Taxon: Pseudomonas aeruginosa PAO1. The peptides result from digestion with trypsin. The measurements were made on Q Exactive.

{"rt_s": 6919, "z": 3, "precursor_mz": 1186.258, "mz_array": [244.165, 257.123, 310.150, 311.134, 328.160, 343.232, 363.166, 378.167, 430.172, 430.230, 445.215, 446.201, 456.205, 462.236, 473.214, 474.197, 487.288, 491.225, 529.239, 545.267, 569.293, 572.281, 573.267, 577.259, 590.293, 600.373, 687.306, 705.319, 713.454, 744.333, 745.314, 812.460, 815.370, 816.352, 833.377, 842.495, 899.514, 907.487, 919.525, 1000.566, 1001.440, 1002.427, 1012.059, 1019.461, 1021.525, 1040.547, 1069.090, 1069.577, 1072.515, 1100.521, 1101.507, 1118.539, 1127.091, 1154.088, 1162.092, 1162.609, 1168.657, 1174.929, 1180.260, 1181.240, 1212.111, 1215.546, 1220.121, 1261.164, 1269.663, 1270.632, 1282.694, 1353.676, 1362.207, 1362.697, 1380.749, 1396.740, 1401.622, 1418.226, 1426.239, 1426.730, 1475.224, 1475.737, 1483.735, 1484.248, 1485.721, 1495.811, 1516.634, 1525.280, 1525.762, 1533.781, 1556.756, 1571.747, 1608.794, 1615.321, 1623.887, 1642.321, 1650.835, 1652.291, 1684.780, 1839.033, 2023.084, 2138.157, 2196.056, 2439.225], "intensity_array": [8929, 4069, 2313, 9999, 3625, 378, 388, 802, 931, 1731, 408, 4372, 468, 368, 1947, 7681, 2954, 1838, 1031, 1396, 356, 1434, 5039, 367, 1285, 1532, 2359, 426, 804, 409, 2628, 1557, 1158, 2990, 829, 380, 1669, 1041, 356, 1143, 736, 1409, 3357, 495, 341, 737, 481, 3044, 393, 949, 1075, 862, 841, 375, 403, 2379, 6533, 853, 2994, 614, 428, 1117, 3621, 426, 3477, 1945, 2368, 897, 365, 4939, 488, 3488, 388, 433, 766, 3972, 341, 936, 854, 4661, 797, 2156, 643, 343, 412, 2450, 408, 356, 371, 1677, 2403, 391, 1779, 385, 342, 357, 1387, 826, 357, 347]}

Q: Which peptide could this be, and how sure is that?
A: QQAYVDGAWVDADN[Deamidated]GQTIKVNNPATGEIIGSVPK
Conf.: almost certain

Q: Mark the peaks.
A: {"244.165": "y2", "257.123": "b2", "310.150": "b3-H2O", "311.134": "b3-NH3", "328.160": "b3", "343.232": "y3", "363.166": "internal QAY", "378.167": "internal YVD", "430.172": "internal DGAW", "462.236": "internal QAYV", "473.214": "b4-H2O", "474.197": "b4-NH3", "487.288": "y5", "491.225": "b4", "569.293": "internal PATGEI", "572.281": "b5-H2O", "573.267": "b5-NH3", "590.293": "b5", "600.373": "y6", "687.306": "b6-H2O", "705.319": "b6", "713.454": "y7", "744.333": "b7-H2O", "745.314": "b7-NH3", "812.460": "y16^2", "815.370": "b8-H2O", "816.352": "b8-NH3", "833.377": "b8", "842.495": "y8", "899.514": "y9", "919.525": "y18^2", "1000.566": "y10", "1001.440": "b9-H2O", "1002.427": "b9-NH3", "1012.059": "y20^2", "1019.461": "b9", "1069.577": "y21^2", "1072.515": "b20-NH3^2", "1100.521": "b10-H2O", "1101.507": "b10-NH3", "1118.539": "b10", "1127.091": "y22^2", "1154.088": "y23-NH3^2", "1162.609": "y23^2", "1168.657": "y12", "1180.260": "prec-H2O^3", "1215.546": "b11-H2O", "1220.121": "y24^2", "1261.164": "y25-NH3^2", "1269.663": "y25^2", "1282.694": "y13", "1353.676": "y26-H2O^2", "1362.697": "y26^2", "1396.740": "y14", "1401.622": "b13-H2O", "1418.226": "y28-NH3^2", "1426.730": "y28^2", "1475.224": "y29-H2O^2", "1475.737": "y29-NH3^2", "1484.248": "y29^2", "1495.811": "y15", "1516.634": "b14-H2O", "1525.280": "y30-NH3^2", "1533.781": "y30^2", "1615.321": "y31^2", "1623.887": "y16", "1642.321": "y32-NH3^2", "1650.835": "y32^2", "2023.084": "y20", "2138.157": "y21", "2439.225": "y24"}

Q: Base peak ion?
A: At m/z 311.134: b3-NH3, corresponding to the first 3 residues (QQA), charge 1+ after loss of ammonia.

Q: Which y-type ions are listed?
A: y2, y3, y5, y6, y7, y8, y9, y10, y12, y13, y14, y15, y16, y18, y20, y21, y22, y23, y24, y25, y26, y28, y29, y30, y31 and y32.

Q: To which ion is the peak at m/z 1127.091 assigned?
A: The signal at m/z 1127.091 is annotated y22^2: the last 22 residues (DNGQTIKVNNPATGEIIGSVPK), charge 2+.

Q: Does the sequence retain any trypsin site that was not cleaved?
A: Number missed: 1, directly after K19.